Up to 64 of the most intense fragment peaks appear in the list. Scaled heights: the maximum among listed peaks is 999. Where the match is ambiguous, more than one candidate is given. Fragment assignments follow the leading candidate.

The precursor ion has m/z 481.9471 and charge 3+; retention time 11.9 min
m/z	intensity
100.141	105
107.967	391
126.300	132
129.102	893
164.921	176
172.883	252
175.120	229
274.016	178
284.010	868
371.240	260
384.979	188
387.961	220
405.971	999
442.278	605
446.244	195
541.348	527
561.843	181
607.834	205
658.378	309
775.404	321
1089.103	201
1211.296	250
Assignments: 175.120 -> y1, 371.240 -> y3, 442.278 -> y4, 541.348 -> y5, 658.378 -> y13²⁺, 775.404 -> b8
Match: KTNTTASAKVAPVR, probability 90%
PTMs: none | Molecular formula: C61H110N20O20 | Mass error: -0.7 ppm | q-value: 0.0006 | From protein: Treacle protein (TCOF1, Q13428) | Position in protein: 647-660 | Protein's organism: Homo sapiens | Neutral mass: 1442.819 Da

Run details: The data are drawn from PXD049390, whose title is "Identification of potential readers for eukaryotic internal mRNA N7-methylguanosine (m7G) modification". Biological source: Homo sapiens. Conditions of this sample: strain: HepG2; material: cell lysate; extract: biotinylated RNA probe streptavidin pull-down; fraction: gel band 01. Protease for the digest: trypsin. The measurements were made on Orbitrap Fusion Lumos.